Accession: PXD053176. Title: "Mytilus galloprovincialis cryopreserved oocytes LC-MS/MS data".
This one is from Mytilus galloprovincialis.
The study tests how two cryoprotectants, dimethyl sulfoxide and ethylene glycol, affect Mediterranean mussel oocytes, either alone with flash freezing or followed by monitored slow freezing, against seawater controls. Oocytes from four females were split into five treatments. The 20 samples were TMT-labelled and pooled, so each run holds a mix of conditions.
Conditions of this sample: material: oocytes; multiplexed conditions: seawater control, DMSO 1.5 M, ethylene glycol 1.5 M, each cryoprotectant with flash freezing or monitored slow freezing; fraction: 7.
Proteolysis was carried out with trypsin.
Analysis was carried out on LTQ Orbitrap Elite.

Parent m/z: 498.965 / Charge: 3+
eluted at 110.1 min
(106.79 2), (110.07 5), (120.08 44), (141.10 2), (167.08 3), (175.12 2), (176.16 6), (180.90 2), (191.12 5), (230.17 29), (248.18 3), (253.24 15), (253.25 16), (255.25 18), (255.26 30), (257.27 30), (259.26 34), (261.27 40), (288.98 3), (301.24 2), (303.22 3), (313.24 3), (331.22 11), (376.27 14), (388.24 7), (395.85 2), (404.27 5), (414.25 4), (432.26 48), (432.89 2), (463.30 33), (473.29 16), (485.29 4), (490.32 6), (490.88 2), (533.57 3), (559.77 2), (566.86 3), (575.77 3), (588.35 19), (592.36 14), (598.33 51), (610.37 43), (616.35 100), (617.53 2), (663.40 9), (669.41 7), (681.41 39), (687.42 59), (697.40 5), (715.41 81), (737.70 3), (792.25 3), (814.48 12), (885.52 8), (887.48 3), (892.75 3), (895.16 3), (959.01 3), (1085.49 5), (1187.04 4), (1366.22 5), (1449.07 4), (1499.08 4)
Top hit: [+229.1629]-TTPSVVAFSK[+229.1629]
ID confidence: 99%
Bond coverage: 8 of 9; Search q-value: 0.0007; Measured neutral mass: 1493.873 Da; Residues whose order the peaks leave open: P3-S4
Annotation:
| m/z | ion |
|---|---|
| 616.35 | b4 |
| 715.41 | b5 |
| 687.42 | a5 |
| 598.33 | b4-H2O |
| 432.26 | b2 |
| 120.08 | Imm-F |
| 610.37 | y3 |
| 681.41 | y4 |
| 463.30 | y2 |
| 230.17 | tag ion |
| 588.35 | a4 |
| 592.36 | y3-H2O |
| 376.27 | y1 |
| 814.48 | b6 |
| 331.22 | b1 |
| 663.40 | y4-H2O |
| 885.52 | b7 |
| 404.27 | a2 |
| 697.40 | b5-H2O |
| 414.25 | b2-H2O |
| 303.22 | a1 |